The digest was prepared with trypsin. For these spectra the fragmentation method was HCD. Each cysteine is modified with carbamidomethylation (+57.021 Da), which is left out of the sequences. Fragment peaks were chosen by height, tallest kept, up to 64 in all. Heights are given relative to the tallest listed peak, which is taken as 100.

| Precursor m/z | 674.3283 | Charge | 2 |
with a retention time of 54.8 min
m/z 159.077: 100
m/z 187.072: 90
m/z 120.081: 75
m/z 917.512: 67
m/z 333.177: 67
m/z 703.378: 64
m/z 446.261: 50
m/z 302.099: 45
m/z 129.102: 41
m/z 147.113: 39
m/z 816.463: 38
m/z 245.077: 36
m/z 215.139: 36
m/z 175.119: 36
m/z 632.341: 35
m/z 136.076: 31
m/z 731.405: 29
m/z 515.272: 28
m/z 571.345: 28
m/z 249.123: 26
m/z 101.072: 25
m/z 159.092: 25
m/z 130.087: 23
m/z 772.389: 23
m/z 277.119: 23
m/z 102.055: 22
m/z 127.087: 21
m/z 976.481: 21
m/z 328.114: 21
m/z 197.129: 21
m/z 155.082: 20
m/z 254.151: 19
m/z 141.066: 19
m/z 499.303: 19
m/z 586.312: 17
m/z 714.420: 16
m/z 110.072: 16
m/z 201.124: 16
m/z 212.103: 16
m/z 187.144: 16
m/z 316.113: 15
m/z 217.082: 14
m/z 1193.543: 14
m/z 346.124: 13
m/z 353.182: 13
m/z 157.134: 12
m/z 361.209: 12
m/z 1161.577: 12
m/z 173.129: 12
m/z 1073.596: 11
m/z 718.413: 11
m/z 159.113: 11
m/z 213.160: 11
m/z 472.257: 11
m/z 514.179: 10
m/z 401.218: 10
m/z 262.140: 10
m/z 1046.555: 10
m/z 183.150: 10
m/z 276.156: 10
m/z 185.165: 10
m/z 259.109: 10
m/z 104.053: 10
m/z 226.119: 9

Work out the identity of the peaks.
147.113: y1; 276.156: y2; 333.177: y3; 446.261: y4; 632.341: y5; 703.378: y6; 816.463: y7; 917.512: y8; 1046.555: y9; 1161.577: y10; 187.072: b2; 302.099: b3; 129.102: y1-H2O; 130.087: y1-NH3; 515.272: y9-NH3 2+; 514.179: b5-H2O; 159.077: a2; 187.144: int TL-CO; 197.129: int TL-H2O; 215.139: int TL; 217.082: int DE-CO; 245.077: int DE; 316.113: int ADE; 328.114: int DET-H2O; 346.124: int DET; 472.257: int TLAW; 102.055: E immonium; 159.092: W immonium

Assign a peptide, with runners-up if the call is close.
DADETLAWIGEK, almost certain, 99%

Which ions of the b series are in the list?
b2 and b3.

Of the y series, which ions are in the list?
y1, y2, y3, y4, y5, y6, y7, y8, y9 and y10.

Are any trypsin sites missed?
It has none.